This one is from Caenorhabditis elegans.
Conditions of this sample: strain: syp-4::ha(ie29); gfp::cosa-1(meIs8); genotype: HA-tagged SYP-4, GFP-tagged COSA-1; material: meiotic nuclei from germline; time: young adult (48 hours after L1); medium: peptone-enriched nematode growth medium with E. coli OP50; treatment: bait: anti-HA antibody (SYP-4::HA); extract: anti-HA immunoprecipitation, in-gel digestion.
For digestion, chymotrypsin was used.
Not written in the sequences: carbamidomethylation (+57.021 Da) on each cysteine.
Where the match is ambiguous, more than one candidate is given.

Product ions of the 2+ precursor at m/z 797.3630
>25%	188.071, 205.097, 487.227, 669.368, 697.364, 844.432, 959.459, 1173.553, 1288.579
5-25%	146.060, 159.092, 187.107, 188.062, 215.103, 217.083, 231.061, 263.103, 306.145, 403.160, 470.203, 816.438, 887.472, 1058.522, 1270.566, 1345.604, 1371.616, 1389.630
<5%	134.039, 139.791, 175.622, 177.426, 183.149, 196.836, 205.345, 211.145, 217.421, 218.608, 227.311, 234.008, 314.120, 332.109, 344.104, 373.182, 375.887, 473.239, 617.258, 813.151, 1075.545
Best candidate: SRENPLFDVDDTW (very high, 99%)
Modified residues: none; Calculated monoisotopic mass: 1592.7107 Da; Bond coverage: 9 of 12; Peptide ends: one end was not made by the enzyme; Order not shown by the fragments: S1-E3, P5-L6
Annotated peaks:
205.097: y1
306.145: y2
373.182: b3
487.227: b4
697.364: b6
844.432: b7
959.459: b8
1058.522: b9
1173.553: b10
1288.579: b11
1389.630: b12
403.160: y3-H2O
617.258: y5-H2O
470.203: b4-NH3
1270.566: b11-H2O
1371.616: b12-H2O
669.368: a6
816.438: a7
183.149: internal PL-CO
187.107: internal DV-CO
211.145: internal PL
215.103: internal DV
217.083: internal DT
231.061: internal DD
263.103: internal FD
332.109: internal DDT
473.239: internal PLFD
159.092: Imm-W